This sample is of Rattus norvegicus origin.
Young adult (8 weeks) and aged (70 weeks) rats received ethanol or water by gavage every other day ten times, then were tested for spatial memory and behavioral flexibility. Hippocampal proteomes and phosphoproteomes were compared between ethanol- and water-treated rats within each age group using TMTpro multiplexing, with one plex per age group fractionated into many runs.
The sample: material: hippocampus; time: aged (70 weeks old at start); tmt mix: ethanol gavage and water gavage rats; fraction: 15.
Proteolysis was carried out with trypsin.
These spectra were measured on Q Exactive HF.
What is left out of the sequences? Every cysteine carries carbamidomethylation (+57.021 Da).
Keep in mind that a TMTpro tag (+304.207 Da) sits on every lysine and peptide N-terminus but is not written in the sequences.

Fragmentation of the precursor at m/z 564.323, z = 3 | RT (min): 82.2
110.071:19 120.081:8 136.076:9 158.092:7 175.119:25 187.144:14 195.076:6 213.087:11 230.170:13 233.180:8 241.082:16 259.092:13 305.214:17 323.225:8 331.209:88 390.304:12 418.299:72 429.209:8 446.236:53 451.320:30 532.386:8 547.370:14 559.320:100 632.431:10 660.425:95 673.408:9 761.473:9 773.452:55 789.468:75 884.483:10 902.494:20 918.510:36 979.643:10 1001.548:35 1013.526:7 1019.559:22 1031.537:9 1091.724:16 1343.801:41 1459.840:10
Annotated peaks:
mz,ion
158.09,y1-NH3
175.12,y1
241.08,int EE-H2O
259.09,int EE
305.21,tag ion
331.21,y3
390.30,a1
418.30,b1
429.21,y4-NH3
446.24,y4
559.32,y5
632.43,a3
660.43,b3
761.47,a4
773.45,y7
789.47,b4
884.48,y8-H2O
902.49,y8
918.51,b5
1001.55,b6-H2O
1013.53,y9-H2O
1019.56,b6
1031.54,y9
Proposed peptide: LLEEETLIDGVR
Reliability: 99%
Chemical formula: C68[13C]7H128N16[15N]2O25
Calculated mass: 1689.9474 Da
Explained intensity: 77%
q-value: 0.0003
Observed mass: 1689.947 Da